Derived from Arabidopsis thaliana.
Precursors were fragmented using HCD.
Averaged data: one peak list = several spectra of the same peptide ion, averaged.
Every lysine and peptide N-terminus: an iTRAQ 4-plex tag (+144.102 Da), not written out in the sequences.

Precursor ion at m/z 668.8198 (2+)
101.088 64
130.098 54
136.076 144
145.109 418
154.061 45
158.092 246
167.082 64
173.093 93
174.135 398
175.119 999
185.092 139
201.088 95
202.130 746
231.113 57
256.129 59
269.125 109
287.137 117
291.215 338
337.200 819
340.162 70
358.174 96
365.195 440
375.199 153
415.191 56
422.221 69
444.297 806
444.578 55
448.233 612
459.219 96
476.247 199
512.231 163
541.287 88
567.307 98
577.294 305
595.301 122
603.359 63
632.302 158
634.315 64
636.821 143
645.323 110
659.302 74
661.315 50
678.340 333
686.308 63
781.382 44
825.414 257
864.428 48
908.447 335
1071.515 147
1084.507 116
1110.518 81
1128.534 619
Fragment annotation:
| m/z | ion |
|---|---|
| 175.119 | y(1) |
| 337.200 | a(2) |
| 202.130 | b(1) |
| 448.233 | b(3)-CH4SO |
| 365.195 | b(2) |
| 145.109 | tag ion |
| 174.135 | a(1) |
| 908.447 | y(8)-CH4SO |
| 678.340 | y(6) |
| 577.294 | y(5) |
| 825.414 | y(7) |
| 158.092 | y(1)-NH3 |
| 476.247 | y(4) |
| 512.231 | b(3) |
| 375.199 | y(3) |
| 1071.515 | y(9)-CH4SO |
| 136.076 | imm Y |
| 636.821 | prec-CH4SO++ |
| 595.301 | b(4)-CH4SO |
| 287.137 | y(2)-NH3 |
| 459.219 | y(4)-NH3 |
| 358.174 | y(3)-NH3 |
| 201.088 | internal AE |
| 173.093 | internal TA |
| 659.302 | b(4) |
| 661.315 | y(6)-NH3 |
Putative peptide: GYM(ox)FTTTAER
Certainty: 99%
Theoretical neutral mass: 1335.6251 Da
Matched intensity: 68%